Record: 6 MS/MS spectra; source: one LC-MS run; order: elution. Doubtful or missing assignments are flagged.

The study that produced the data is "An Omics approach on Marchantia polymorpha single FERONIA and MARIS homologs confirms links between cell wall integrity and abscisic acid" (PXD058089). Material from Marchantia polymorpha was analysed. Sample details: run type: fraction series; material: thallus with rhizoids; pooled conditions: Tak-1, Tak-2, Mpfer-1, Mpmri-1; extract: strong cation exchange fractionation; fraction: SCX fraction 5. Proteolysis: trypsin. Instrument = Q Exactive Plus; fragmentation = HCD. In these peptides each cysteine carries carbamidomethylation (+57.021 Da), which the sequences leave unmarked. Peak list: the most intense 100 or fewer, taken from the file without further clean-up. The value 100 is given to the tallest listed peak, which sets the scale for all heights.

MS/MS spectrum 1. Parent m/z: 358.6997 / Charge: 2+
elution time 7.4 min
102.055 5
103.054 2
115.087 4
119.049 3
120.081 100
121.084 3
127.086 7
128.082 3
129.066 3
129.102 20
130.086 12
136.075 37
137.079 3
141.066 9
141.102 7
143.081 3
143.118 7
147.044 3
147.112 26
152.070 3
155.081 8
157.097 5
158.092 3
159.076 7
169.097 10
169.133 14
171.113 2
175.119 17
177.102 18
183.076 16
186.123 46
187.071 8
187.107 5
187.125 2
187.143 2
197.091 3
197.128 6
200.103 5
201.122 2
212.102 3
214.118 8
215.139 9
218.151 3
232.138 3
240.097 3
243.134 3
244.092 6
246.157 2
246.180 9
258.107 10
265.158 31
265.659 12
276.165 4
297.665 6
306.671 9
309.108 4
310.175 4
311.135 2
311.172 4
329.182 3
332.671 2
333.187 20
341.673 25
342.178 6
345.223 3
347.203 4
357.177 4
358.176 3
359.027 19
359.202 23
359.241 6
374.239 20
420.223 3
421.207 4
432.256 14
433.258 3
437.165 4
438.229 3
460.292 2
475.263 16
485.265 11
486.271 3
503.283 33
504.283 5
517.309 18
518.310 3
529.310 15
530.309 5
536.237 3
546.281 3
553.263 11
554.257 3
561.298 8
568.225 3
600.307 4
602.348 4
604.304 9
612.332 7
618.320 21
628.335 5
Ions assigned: 186.123 a2, 503.283 y5, 147.112 y1, 129.102 y1-H2O, 374.239 y4, 130.086 y1-NH3, 553.263 b6-NH3, 258.107 int(EGA), 246.180 y2, 214.118 b2, 102.055 immonium E, 504.283 y5 13C, 602.348 y6, 357.177 int(VEGA), 197.091 b2-NH3, 240.097 int(EGA-H2O), 187.125 a2 13C
Likeliest peptide: NVEGAVK
Conf.: 0.90
Calculated mass: 715.3865 Da; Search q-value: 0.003

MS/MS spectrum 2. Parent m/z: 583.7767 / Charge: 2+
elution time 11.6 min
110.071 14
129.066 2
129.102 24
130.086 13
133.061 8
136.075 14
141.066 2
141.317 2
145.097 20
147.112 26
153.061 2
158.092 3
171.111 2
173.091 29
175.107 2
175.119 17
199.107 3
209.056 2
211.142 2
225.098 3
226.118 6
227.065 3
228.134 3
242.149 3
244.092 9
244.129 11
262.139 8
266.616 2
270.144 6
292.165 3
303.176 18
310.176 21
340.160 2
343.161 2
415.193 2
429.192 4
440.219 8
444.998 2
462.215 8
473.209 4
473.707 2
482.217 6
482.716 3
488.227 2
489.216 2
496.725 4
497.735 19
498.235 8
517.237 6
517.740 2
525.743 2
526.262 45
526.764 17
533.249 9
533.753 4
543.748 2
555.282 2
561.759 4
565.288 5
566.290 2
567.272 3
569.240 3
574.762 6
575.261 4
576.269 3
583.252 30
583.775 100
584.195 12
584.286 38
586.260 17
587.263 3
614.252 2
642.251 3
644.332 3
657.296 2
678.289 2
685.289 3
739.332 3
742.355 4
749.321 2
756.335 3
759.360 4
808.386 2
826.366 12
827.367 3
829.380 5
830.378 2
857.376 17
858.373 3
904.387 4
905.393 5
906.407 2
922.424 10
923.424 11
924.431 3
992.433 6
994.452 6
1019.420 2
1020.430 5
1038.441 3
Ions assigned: none made
Likeliest peptide: none found

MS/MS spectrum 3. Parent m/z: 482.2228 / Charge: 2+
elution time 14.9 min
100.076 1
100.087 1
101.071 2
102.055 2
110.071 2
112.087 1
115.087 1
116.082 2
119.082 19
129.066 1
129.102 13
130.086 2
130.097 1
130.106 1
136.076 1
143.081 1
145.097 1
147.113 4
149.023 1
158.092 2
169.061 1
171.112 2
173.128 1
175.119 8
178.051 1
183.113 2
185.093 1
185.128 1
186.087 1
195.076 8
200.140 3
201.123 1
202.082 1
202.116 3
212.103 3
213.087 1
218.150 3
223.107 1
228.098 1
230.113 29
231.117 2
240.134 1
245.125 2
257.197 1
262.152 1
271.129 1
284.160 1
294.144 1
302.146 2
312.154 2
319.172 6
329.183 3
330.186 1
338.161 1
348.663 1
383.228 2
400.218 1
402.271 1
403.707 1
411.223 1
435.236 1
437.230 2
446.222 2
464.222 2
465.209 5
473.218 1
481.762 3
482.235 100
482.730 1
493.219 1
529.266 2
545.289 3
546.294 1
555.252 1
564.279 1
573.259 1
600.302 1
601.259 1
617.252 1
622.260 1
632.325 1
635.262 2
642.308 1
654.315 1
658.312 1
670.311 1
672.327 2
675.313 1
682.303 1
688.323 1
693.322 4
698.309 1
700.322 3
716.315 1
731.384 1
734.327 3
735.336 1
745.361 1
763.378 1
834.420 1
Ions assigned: none made
Likeliest peptide: no reliable match

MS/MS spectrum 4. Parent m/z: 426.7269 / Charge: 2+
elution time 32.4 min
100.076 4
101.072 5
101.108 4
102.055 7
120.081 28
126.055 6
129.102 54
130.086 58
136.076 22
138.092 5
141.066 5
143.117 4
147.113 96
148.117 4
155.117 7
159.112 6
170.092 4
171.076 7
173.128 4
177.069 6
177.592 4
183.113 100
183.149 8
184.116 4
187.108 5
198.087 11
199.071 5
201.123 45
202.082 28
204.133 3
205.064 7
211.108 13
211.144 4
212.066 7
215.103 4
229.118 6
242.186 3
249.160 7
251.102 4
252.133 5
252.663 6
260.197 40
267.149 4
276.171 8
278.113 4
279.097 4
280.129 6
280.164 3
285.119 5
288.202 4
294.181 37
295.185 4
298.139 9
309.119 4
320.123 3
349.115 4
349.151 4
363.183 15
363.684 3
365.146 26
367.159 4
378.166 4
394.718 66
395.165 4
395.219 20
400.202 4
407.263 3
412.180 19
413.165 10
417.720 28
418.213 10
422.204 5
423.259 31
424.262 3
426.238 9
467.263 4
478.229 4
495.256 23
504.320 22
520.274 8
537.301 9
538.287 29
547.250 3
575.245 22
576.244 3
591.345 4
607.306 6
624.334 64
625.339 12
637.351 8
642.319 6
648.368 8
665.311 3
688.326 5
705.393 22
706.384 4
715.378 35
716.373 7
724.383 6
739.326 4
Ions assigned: 147.113 y1, 624.334 y5, 130.086 y1-NH3, 129.102 y1-H2O, 201.123 a2, 260.197 y2, 423.259 y3, 417.720 p-H2O^2, 202.082 int(SN), 365.146 int(SNY), 575.245 b5-H2O, 136.076 immonium Y, 705.393 y6-H2O, 412.180 b4-H2O, 211.108 b2-H2O, 625.339 y5 13C, 413.165 b4-NH3, 418.213 p-NH3^2, 298.139 b3-H2O, 537.301 y4, 520.274 y4-NH3, 102.055 a1, 607.306 y5-NH3, 229.118 b2, 159.112 int(VS-CO), 187.108 int(VS), 688.326 b6-H2O, 101.108 immonium K, 278.113 int(NY), 148.117 y1 13C, 478.229 int(SNYL), 576.244 b5-H2O 13C, 424.262 y3 13C, 242.186 y2-H2O
Likeliest peptide: EVSNYLK
Conf.: 0.75
Other contenders: QSVDYLK, probability 0.20
The fragments do not clearly separate these candidates.
Another precursor seems to contribute: M(ox)GGSPIFK [z=2] - 205.064 b2, 294.181 y2, 349.115 b4, 407.263 y3, 504.320 y4, 648.368 y6

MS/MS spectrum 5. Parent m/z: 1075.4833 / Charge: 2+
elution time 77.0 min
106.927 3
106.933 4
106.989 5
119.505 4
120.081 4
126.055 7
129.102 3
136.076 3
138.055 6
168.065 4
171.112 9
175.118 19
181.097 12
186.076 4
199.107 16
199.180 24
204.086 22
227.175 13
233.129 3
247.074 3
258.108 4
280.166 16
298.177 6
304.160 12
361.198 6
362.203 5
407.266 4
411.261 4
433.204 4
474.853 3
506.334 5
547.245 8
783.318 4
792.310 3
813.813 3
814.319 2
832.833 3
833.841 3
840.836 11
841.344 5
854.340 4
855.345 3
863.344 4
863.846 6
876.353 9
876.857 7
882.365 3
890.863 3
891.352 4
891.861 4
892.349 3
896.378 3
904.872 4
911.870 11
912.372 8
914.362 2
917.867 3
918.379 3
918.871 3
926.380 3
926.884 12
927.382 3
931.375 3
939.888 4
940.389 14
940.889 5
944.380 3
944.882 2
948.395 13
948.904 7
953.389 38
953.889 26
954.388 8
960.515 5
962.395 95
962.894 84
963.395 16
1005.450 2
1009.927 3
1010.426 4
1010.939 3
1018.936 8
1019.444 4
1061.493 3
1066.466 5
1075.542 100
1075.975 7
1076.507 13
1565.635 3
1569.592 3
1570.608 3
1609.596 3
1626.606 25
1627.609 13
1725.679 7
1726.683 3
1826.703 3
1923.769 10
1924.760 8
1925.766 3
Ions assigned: none made
Likeliest peptide: not identified

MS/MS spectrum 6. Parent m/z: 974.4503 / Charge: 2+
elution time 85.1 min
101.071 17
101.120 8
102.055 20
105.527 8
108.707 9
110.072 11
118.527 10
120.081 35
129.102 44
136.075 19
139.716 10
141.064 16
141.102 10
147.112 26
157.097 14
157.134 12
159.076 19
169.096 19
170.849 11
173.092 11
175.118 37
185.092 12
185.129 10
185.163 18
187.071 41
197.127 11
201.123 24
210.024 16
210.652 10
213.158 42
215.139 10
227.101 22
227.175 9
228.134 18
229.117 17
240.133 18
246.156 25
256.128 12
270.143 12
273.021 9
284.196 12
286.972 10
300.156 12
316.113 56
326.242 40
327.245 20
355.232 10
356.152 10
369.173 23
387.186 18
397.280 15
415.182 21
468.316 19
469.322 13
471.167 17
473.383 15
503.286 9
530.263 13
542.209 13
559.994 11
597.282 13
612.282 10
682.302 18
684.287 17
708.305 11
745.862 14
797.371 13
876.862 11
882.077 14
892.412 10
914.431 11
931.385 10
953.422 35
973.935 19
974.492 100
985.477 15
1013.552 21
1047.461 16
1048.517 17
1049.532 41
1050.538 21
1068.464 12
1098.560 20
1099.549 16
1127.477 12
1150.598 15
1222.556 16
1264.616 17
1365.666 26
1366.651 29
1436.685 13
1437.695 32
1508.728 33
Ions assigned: none made
Likeliest peptide: no confident match